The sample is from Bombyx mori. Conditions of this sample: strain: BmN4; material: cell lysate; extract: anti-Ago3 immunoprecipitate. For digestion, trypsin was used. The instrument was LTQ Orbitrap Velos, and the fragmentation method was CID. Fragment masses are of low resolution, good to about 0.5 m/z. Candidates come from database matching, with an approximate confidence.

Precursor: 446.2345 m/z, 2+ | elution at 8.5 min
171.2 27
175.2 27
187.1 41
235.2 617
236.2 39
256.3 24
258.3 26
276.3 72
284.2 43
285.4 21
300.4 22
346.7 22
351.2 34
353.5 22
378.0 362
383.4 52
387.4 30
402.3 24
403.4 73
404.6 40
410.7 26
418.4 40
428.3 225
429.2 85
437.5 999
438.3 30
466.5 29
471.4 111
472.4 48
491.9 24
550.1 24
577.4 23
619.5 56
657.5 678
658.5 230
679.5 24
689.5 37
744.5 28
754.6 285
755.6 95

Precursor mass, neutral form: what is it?
Multiplying (m/z − 1.00728) by 2 gives a neutral mass of 890.454 Da.

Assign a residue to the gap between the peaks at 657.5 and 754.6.
The gap comes to 97.1. The residue that fits is proline (P), residue mass 97.1.

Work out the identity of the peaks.
precursor-H2O 2+ at 437.5 | y_5 at 657.5 | b_2 at 235.2 | y_6 2+ at 378.0 | y_6 at 754.6 | y_5 isotope at 658.5 | y_4 at 471.4 | y_6 isotope at 755.6 | b_3-H2O at 403.4 | y_4 isotope at 472.4 | y_1 at 175.2

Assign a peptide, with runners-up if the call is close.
{"HPWQPAR": 0.90}

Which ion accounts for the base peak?
Identity of m/z 437.5: precursor-H2O 2+ - the whole peptide after loss of water.

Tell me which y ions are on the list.
y1, y4, y5 and y6.